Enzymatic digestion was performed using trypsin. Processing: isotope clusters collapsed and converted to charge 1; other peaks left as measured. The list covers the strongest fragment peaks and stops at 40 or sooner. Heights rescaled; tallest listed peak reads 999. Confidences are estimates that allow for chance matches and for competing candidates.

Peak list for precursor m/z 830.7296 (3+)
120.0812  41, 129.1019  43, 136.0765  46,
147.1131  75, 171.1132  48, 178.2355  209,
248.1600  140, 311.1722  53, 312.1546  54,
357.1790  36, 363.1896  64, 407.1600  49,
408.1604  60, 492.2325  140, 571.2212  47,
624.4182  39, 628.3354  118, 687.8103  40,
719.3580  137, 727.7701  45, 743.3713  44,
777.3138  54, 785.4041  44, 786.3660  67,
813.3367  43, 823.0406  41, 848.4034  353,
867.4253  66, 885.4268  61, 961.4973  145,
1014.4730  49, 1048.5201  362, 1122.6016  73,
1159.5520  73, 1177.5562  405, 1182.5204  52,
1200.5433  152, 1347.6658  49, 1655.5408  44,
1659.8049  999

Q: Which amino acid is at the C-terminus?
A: K = lysine.

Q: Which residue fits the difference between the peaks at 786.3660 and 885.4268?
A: Difference 99.0608, in line with valine (V) (residue mass 99.0684).

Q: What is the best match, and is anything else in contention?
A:
#1 AALGTDEQVEEGIESIENLEDTK, 99%

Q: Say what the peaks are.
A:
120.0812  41 ?, 129.1019  43 y(1)-H2O, 136.0765  46 ?,
147.1131  75 y(1), 171.1132  48 internal-LG, 178.2355  209 ?,
248.1600  140 y(2), 311.1722  53 ?, 312.1546  54 ?,
357.1790  36 internal-EQV, 363.1896  64 y(3), 407.1600  49 ?,
408.1604  60 ?, 492.2325  140 y(4), 571.2212  47 ?,
624.4182  39 ?, 628.3354  118 ?, 687.8103  40 ?,
719.3580  137 y(6), 727.7701  45 ?, 743.3713  44 ?,
777.3138  54 ?, 785.4041  44 ?, 786.3660  67 b(8),
813.3367  43 ?, 823.0406  41 ?, 848.4034  353 y(7),
867.4253  66 b(9)-H2O, 885.4268  61 b(9), 961.4973  145 y(8),
1014.4730  49 b(10), 1048.5201  362 y(9), 1122.6016  73 ?,
1159.5520  73 y(10)-H2O, 1177.5562  405 y(10), 1182.5204  52 b(12)-H2O,
1200.5433  152 b(12), 1347.6658  49 y(12), 1655.5408  44 ?,
1659.8049  999 ?